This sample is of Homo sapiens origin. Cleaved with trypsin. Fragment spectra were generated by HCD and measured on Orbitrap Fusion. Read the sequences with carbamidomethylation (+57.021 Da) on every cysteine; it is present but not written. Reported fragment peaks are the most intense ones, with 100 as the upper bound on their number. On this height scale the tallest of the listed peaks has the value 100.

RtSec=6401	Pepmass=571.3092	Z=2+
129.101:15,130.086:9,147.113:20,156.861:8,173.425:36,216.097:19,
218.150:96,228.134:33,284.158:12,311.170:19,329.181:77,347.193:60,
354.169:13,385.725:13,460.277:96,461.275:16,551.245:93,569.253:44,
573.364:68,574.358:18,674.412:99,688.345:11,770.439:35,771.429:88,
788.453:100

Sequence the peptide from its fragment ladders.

The 2+ precursor at m/z 571.3092 corresponds to a neutral mass of 1140.604 Da.

Stepping through the y ions from the C-terminus, beginning from water plus a proton (19.018):
y1 147.113: +128.095 = K
y2 218.150: +71.037 = A
y3 347.193: +129.043 = E
y4 460.277: +113.084 = L/I
y5 573.364: +113.087 = L/I
y6 674.412: +101.048 = T
y7 788.453: +114.041 = N
From the last y ion up to MH+: 353.16 = a gap of unknown composition

b ions read from the N-terminal end; the starting point is a proton (1.007):
b ion 354.169: +353.162 = a gap of unknown composition
b ion 569.253: +215.084 = tentatively N + T, or Q + S, order unknown

These steps get as far as [353.162 Da]NTLLEAK, leaving the gaps open. L = Leu or Ile.

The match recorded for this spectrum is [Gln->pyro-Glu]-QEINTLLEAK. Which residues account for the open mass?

353.162 = [Gln->pyro-Glu]-QEI (calculated 353.159)
The whole peptide comes to 1140.603 Da, against 1140.604 measured.

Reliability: 99%
Explained peaks: y1 147.113; y2 218.150; y3 347.193; y4 460.277; y5 573.364; y6 674.412; y7 788.453; b3 354.169; b5 569.253; y1-H2O 129.101; y1-NH3 130.086; y3-H2O 329.181; y7-H2O 770.439; y7-NH3 771.429; y7-H2O^2 385.725; b5-H2O 551.245; NT internal 216.097; IN internal 228.134